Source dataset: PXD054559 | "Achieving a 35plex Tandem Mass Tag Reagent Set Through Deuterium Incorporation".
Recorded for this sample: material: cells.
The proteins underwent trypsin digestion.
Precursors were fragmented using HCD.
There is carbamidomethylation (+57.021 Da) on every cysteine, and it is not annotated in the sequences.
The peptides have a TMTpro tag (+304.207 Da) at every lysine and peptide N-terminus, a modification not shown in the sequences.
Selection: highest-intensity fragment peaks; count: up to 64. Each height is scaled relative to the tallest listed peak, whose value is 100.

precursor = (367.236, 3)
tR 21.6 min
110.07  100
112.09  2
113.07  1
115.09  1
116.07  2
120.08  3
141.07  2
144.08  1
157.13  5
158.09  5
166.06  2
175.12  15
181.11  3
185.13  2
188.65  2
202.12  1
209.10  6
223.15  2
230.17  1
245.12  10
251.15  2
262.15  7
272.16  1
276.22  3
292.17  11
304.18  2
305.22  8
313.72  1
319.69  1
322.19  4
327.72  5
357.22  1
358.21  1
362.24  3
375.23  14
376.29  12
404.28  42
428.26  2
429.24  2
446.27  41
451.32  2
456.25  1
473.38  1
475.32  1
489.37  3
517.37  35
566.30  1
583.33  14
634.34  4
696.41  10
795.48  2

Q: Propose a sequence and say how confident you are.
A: VLHAISR
ID confidence: very strong
Could also be: none

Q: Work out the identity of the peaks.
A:
110.07  immonium H
112.09  immonium R-NH3
157.13  int. AI-CO
158.09  y1-NH3
175.12  y1
181.11  int. HA-CO
185.13  int. AI
209.10  int. HA
223.15  int. LH-CO
245.12  y2-NH3
251.15  int. LH
262.15  y2
272.16  int. AIS
292.17  y5^2
305.22  cleaved tag
322.19  int. LHA
327.72  b3^2
357.22  y3-H2O
358.21  y3-NH3
375.23  y3
376.29  a1
404.28  b1
428.26  y4-H2O
429.24  y4-NH3
446.27  y4
489.37  a2
517.37  b2
566.30  y5-NH3
583.33  y5
696.41  y6

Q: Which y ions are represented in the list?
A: y1, y2, y3, y4, y5 and y6.